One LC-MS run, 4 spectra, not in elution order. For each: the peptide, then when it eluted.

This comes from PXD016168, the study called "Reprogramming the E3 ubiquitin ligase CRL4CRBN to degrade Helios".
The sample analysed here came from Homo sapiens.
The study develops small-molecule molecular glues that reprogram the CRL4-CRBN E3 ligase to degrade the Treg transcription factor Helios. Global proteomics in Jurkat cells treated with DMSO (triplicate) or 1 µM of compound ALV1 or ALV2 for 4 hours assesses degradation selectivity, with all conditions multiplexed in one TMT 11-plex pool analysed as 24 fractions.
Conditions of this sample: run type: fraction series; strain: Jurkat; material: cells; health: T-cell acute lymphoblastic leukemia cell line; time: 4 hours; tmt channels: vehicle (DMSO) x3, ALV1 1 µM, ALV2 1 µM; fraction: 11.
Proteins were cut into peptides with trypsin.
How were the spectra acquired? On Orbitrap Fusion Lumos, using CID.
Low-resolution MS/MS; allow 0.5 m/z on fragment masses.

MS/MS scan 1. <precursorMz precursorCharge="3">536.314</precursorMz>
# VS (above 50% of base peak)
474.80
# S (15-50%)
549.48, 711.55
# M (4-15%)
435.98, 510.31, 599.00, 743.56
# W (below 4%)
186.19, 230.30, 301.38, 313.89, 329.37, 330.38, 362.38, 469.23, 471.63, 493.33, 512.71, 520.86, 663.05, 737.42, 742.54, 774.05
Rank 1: ANPQVGVAFPHIK(tmt)
Confidence: 99%
Identified fragments:
mz,ion
435.98,y5^2
474.80,y11^3
493.33,b5-17
510.31,b5
549.48,y8^2
599.00,y9^2
663.05,y10^2
711.55,y11^2
737.42,b8
Recorded at 75.8 min

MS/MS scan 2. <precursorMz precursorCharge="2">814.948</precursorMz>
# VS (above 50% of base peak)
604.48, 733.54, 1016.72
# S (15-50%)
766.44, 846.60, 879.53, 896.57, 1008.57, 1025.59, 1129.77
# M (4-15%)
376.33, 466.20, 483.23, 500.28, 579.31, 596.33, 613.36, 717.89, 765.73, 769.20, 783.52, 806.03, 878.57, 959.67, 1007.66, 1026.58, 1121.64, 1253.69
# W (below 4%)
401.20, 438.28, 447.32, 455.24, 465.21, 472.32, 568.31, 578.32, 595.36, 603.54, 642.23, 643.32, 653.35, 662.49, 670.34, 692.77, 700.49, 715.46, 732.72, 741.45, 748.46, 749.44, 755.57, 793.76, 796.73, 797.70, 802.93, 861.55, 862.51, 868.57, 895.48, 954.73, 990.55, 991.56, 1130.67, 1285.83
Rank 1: DNNGVIGLLEPMK(tmt)
Confidence: 99%
Identified fragments:
mz,ion
376.33,y1
401.20,b4
472.32,a5
483.23,b5-17
500.28,b5
595.36,b6-18
596.33,b6-17
604.48,y3
613.36,b6
653.35,b7-17
670.34,b7
700.49,y11^2
715.46,y4-18
733.54,y4
755.57,a8
766.44,b8-17
783.52,b8
806.03,parent-18^2
846.60,y5
868.57,a9
878.57,b9-18
879.53,b9-17
896.57,b9
959.67,y6
1007.66,b10-18
1008.57,b10-17
1016.72,y7
1025.59,b10
1026.58,b10 isotope
1129.77,y8
1130.67,y8 isotope
1253.69,b12
Recorded at 159.5 min

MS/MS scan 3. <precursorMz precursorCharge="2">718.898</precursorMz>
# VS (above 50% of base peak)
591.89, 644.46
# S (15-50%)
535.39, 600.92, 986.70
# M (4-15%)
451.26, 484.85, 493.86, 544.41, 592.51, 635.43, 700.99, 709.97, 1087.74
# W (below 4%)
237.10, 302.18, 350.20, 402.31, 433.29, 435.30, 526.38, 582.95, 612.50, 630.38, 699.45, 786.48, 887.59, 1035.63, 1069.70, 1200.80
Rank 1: (tmt)-ATPLSSTVTLSM
Confidence: 99%
Identified fragments:
mz,ion
237.10,y2
350.20,y3
402.31,b2
433.29,y4-18
451.26,y4
612.50,b4
709.97,parent-18^2
786.48,b6
887.59,b7
986.70,b8
1069.70,b9-18
1087.74,b9
1200.80,b10
Recorded at 158.9 min

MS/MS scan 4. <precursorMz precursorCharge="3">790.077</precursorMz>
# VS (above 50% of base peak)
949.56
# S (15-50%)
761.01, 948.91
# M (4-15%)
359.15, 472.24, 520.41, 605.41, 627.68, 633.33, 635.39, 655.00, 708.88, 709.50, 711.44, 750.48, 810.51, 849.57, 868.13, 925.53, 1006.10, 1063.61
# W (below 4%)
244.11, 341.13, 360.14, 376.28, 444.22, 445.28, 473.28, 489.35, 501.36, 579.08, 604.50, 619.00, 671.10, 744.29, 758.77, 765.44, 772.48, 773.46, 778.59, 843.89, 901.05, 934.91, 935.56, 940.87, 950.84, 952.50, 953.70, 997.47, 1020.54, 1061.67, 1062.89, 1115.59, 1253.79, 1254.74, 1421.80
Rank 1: NEDIPNVAVYPHNGMIDLK(tmt)
Confidence: 99%
Identified fragments:
mz,ion
244.11,b2
359.15,b3
360.14,b3 isotope
472.24,b4
473.28,b4 isotope
579.08,y8^2
627.68,y9^2
633.33,y15^3
708.88,y10^2
758.77,y11^2
761.01,b14^2
948.91,y15^2
952.50,b9
1115.59,b10
1253.79,y9
Recorded at 129.6 min